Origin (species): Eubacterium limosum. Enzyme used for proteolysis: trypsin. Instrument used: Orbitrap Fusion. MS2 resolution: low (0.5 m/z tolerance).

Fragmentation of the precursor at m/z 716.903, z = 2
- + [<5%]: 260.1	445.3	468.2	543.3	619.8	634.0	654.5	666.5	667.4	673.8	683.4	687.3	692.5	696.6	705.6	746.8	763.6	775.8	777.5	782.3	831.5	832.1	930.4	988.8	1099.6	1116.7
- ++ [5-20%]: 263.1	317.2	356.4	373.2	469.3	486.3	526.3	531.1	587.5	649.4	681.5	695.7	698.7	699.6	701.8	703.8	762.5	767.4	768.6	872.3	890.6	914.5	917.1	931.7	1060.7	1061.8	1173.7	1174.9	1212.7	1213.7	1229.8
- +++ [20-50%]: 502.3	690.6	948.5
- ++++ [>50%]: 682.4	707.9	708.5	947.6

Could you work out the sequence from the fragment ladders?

Precursor m/z 716.903 at 2+ works out to 1431.791 Da neutral mass.

In the y series, reading runs from the C-terminus and begins at water plus a proton (19.018):
y(n) 317.2: +298.2 = a gap of unknown composition
y(n) 445.3: +128.1 = K/Q
y(n) 502.3: +57.0 = G
y(n) 649.4: +147.1 = F
y(n) 762.5: +113.1 = L/I
y(n) 890.6: +128.1 = K/Q
y(n) 947.6: +57.0 = G
y(n) 1060.7: +113.1 = L/I
y(n) 1173.7: +113.0 = L/I
Subtract the last y ion from the whole peptide (MH+): 259.1 = perhaps C(+57.02) + V, or K/Q + M (order unknown)

In the b series, reading runs from the N-terminus and begins at a proton (1.007):
b2 260.1: +259.1 = perhaps C(+57.02) + V, or K/Q + M (order unknown)
b3 373.2: +113.1 = L/I
b4 486.3: +113.1 = L/I
b5 543.3: +57.0 = G
b(n) 931.7: +388.4 = a gap of unknown composition
b(n) 1116.7: +185.0 = perhaps A + N, or G + K/Q (order unknown)
b(n) 1229.8: +113.1 = L/I
The gap from the last b ion to the whole peptide (MH+, less water) is 185.0, which corresponds to perhaps A + N, or G + K/Q (order unknown)

So far the sequence reads [259.1 Da]LLG(K/Q)LFG(K/Q)L[185.0 Da], with masses in place of the unread parts. Any L could be I.

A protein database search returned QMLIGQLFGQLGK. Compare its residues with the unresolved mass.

Gap 259.1 -> QM (259.099)
Gap 185.0 -> GK (185.116)
Total: 1431.791 Da calculated, 1431.791 Da from the precursor.

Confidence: high, 99%
Annotated peaks:
mz,ion
317.2,y3
445.3,y4
502.3,y5
649.4,y6
762.5,y7
890.6,y8
947.6,y9
1060.7,y10
531.1,y10^2+
1173.7,y11
587.5,y11^2+
260.1,b2
373.2,b3
486.3,b4
543.3,b5
931.7,b8
1116.7,b10
1229.8,b11
930.4,y9-NH3
469.3,b4-NH3
526.3,b5-NH3
767.4,b7-NH3
914.5,b8-NH3
1099.6,b10-NH3
1212.7,b11-NH3
707.9,precursor-H2O^2+
763.6,y7 isotope
768.6,b7-NH3 isotope
948.5,y9 isotope
1061.8,y10 isotope
1174.9,y11 isotope